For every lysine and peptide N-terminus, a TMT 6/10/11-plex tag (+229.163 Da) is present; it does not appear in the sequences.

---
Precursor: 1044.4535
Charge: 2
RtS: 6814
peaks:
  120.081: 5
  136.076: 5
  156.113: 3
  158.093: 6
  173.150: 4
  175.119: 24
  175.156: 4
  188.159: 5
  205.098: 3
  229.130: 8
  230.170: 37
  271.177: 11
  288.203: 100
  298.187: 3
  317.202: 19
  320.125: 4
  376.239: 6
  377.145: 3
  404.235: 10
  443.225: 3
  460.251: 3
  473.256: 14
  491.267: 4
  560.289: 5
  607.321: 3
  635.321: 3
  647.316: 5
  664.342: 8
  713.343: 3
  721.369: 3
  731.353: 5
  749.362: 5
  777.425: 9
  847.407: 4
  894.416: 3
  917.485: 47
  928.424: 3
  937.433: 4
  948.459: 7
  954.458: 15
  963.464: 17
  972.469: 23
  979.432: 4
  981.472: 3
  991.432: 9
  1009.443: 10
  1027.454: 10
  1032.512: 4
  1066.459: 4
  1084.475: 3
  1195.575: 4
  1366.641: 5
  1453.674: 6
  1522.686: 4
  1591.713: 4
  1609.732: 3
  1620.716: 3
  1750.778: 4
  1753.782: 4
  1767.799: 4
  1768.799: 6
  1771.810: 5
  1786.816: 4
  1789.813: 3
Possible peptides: {"SSSS(+79.97)GNYDGM(+15.99)LGFGDLR": "90%", "SSS(+79.97)SGNYDGM(+15.99)LGFGDLR": "5%"}
The peaks do not settle the modification site.
Mods: phosphorylation on S4 and oxidation on M10
Molecular formula: C81[13C]4H132N22[15N]O34PS
Share of listed intensity explained: 69%
Ion assignments under the best match: immonium F 120.081, immonium Y 136.076, y1-NH3 158.093, y1 175.119, internal GF 205.098, cleaved tag 230.170, y2-NH3 271.177, y2 288.203, b1 317.202, internal FGD 320.125, a2 376.239, internal GFGD 377.145, b2 404.235, y4-NH3 443.225, y4 460.251, b3-H2O 473.256, b3 491.267, b4-H3PO4 560.289, y5 607.321, y6-NH3 647.316, y6 664.342, b6-H3PO4 731.353, y7 777.425, b7-H3PO4 894.416, y9-CH4SO 917.485, y9-H2O 963.464, b8-H3PO4 1009.443, y10-CH4SO 1032.512, b9-H3PO4 1066.459, y11-CH4SO 1195.575, y13-CH4SO 1366.641

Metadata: Species sampled: Arabidopsis thaliana. Thylakoid membrane proteins digested, TMT 6-plex labelled, mid-pH RPLC fractionated (24 concatenated fractions, 12 combined for Fe3+-NTA IMAC phosphopeptide enrichment); nanoLC (100 cm C18, 240 min gradient) Q Exactive HCD data-dependent acquisition. The sample: material: leaf thylakoid membrane; extract: phosphopeptides (Fe3+-NTA IMAC enrichment); fraction: 03. Digestion was done with trypsin. MS/MS acquired on Q Exactive.